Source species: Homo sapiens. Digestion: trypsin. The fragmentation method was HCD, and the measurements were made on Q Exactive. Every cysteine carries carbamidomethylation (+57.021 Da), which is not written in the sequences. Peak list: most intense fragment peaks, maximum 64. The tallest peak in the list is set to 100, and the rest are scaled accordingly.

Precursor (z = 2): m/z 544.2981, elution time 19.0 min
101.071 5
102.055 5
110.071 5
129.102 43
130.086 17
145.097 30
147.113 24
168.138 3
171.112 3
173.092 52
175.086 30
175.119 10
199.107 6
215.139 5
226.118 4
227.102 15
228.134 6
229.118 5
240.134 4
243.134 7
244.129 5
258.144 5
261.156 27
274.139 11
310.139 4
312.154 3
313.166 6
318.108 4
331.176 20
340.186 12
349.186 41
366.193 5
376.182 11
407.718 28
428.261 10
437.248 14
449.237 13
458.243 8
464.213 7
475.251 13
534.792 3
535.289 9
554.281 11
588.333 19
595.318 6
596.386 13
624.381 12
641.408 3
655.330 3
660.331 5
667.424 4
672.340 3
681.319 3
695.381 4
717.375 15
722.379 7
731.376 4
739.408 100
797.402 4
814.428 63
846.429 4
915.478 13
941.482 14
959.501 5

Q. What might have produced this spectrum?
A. RVATPVDW(+15.99)K [90%]

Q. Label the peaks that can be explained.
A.
y1-H2O: 129.102
y1-NH3: 130.086
y1: 147.113
PVD internal: 312.154
y2-H2O: 331.176
y2: 349.186
b4: 428.261
y3: 464.213
prec-H2O++: 535.289
a6: 596.386
b6: 624.381
y5: 660.331
b7-NH3: 722.379
b7: 739.408
b8: 941.482

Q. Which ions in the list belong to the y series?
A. y1, y2, y3 and y5.

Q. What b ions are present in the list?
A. b4, b6, b7 and b8.

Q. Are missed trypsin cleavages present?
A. The count is 1, after R1.

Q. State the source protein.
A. Peroxiredoxin-6 (PRDX6, P30041), residues 174 to 182.